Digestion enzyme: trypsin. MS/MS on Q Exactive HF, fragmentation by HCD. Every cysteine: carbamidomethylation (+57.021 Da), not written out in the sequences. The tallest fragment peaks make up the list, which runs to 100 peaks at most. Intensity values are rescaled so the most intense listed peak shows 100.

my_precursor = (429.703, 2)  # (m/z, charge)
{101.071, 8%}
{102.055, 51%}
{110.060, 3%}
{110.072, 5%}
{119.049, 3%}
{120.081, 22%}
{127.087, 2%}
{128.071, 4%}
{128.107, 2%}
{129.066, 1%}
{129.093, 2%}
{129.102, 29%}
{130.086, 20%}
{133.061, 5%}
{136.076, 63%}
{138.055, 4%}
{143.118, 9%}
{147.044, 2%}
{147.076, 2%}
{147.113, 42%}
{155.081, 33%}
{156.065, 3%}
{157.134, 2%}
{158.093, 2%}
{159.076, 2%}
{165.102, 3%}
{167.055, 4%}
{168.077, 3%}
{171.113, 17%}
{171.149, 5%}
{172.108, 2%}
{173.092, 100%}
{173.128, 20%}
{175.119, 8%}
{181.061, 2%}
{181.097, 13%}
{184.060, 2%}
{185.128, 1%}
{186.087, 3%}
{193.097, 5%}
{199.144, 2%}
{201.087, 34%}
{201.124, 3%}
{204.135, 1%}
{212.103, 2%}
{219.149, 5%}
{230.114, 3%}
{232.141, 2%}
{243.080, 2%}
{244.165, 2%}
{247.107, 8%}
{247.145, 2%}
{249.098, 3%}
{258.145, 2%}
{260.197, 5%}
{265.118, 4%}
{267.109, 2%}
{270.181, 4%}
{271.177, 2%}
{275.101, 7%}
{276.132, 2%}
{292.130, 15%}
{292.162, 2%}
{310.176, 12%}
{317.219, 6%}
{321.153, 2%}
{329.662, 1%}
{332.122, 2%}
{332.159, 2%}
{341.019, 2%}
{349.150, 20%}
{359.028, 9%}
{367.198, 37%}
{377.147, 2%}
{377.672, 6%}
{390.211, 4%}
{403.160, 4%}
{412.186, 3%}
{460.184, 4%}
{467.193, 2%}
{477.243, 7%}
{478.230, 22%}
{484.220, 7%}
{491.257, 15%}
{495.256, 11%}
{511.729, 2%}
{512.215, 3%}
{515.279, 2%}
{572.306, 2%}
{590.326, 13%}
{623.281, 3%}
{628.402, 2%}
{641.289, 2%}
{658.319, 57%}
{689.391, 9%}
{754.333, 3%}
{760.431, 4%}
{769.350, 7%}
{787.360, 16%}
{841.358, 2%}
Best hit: AEYQGYK
Chance of being right: 99%
Monoisotopic mass: 857.3919 Da; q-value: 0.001
Peaks accounted for: 173.092 [a2], 136.076 [imm Y], 658.319 [y5], 102.055 [imm E], 147.113 [y1], 367.198 [y3], 201.087 [b2], 129.102 [y1-H2O], 478.230 [y4-NH3], 130.086 [y1-NH3], 349.150 [int YQG], 787.360 [y6], 292.130 [int YQ], 310.176 [y2], 495.256 [y4], 101.071 [imm Q], 769.350 [y6-H2O], 477.243 [y4-H2O], 186.087 [int QG], 512.215 [int YQGY], 158.093 [int QG-CO], 641.289 [y5-NH3], 321.153 [y5-NH3^2], 329.662 [y5^2]
Another precursor seems to contribute: VAVVTGSAR/2 at m/z 430.25, with 171.113 [b2], 175.119 [y1], 270.181 [b3], 390.211 [y4], 491.257 [y5], 590.326 [y6], 689.391 [y7], 760.431 [y8]